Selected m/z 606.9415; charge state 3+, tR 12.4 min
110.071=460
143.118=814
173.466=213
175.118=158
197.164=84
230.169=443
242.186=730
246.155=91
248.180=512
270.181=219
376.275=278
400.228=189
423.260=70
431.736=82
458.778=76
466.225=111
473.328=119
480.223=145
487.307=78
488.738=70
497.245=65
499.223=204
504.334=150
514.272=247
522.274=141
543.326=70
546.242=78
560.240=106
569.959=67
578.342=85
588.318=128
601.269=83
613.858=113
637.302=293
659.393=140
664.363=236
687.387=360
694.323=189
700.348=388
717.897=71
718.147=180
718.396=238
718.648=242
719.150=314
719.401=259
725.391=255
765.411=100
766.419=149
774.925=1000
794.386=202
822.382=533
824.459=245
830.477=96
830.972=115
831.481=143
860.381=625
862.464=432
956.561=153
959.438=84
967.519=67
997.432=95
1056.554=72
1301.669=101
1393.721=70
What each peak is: [(175.118, "y1"), (246.155, "y2"), (400.228, "y4"), (514.272, "y5"), (700.348, "y6"), (860.381, "y7"), (997.432, "y8"), (499.223, "y8^2"), (522.274, "b2"), (637.302, "b3"), (694.323, "b4"), (822.382, "b5"), (959.438, "b6"), (480.223, "b6^2"), (560.240, "b7^2"), (497.245, "y5-NH3"), (794.386, "a5"), (601.269, "parent-NH3^3"), (110.071, "Imm-H"), (230.169, "tag ion")]
Peptide call: (tmt)-YEN(deam)GQHC(cam)WNGPAR
Confidence in the match: 0.99
Runners-up: none found
PTMs: a TMT 6/10/11-plex tag on the N-terminus, deamidation on N3 and carbamidomethylation on C7; Calculated mass: 1817.8107 Da; Mass error: -4.4 ppm; Share of listed intensity explained: 34%; Bonds covered: 10 of 12; From protein: Glucosidase 2 subunit beta (CTHT_0046400, G0S9M2); Taxon: Chaetomium thermophilum; Order taken from the database: Y1-E2, G10-P11

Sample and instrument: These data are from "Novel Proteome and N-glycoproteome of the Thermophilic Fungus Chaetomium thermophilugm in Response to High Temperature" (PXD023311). Derived from Thermochaetoides thermophila. Recorded for this sample: strain: CGMCC 3.17990; material: mycelium; medium: CCM medium; time: 3 days growth; temperature: 30, 50 and 55 °C mixed in one TMT set; fraction: 9. Protein cleavage by trypsin. Spectra were acquired by HCD fragmentation; the instrument was Q Exactive Plus.